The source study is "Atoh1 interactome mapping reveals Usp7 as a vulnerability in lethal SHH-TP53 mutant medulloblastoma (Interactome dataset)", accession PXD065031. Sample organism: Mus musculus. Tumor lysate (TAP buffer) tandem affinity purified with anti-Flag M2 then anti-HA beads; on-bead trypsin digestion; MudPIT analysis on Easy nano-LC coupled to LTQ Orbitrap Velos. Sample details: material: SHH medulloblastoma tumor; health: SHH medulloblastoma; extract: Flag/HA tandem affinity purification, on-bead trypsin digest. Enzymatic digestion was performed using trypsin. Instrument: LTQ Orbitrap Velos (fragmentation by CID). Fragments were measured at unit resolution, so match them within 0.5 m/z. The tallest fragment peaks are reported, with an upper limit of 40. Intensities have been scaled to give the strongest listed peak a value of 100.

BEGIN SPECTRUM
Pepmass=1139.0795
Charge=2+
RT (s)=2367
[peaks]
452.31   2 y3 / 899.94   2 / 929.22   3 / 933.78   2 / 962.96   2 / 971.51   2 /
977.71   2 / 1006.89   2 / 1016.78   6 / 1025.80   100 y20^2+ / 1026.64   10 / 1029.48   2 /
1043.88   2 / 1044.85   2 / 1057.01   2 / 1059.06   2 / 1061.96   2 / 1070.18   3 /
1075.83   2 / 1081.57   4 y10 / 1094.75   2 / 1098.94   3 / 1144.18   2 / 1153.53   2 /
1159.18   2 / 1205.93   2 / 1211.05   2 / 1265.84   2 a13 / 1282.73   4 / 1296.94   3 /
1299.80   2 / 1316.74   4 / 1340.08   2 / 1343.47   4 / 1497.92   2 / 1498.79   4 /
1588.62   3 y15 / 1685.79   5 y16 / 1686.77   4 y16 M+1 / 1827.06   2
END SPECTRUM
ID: KVPPGLPSSVYAPSASTADYNR
Match confidence: 90%
Modifications: none
Matched intensity: 58%
Bond coverage: 5 of 21
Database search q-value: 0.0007
Protein match: Transcription factor 4 (Tcf4, Q60722)
Protein positions: 174-195
Protein's organism: Mus musculus
Measured neutral mass: 2276.144 Da